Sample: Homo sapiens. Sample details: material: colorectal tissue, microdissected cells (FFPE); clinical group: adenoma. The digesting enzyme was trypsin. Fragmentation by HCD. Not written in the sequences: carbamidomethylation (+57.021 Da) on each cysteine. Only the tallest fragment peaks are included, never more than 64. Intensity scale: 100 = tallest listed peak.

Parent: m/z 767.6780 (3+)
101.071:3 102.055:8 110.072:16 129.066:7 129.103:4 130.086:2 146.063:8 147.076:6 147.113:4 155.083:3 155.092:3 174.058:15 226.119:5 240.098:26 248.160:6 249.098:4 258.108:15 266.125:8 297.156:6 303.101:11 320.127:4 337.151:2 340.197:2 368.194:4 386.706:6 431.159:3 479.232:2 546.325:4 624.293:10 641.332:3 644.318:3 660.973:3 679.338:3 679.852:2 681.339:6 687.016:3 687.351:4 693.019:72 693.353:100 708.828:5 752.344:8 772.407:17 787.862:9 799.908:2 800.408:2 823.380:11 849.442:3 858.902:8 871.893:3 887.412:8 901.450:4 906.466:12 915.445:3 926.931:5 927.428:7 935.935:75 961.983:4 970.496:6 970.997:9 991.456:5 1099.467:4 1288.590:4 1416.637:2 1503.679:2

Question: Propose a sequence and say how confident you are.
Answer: (+42.01)-MEQPGAAASGAGGGSEEPGGGRSNK [0.99]

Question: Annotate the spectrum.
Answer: imm(Q) at 101.071 | imm(E) at 102.055 | y1-H2O+ at 129.103 | y1-NH3+ at 130.086 | a1+ at 146.063 | y1+ at 147.113 | b1+ at 174.058 | int. PGA at 226.119 | int. PGAA at 297.156 | b2+ at 303.101 | int. PGAAA at 368.194 | y8++ at 386.706 | b3+ at 431.159 | y22+++ at 624.293 | y16++ at 708.828 | y17++ at 752.344 | y8+ at 772.407 | y18++ at 787.862 | y19++ at 823.380 | y20++ at 858.902 | y21++ at 887.412 | y9+ at 901.450 | y22-H2O++ at 926.931 | y22-NH3++ at 927.428 | y22++ at 935.935 | y23-NH3++ at 991.456 | y14+ at 1288.590 | y16+ at 1416.637 | y17+ at 1503.679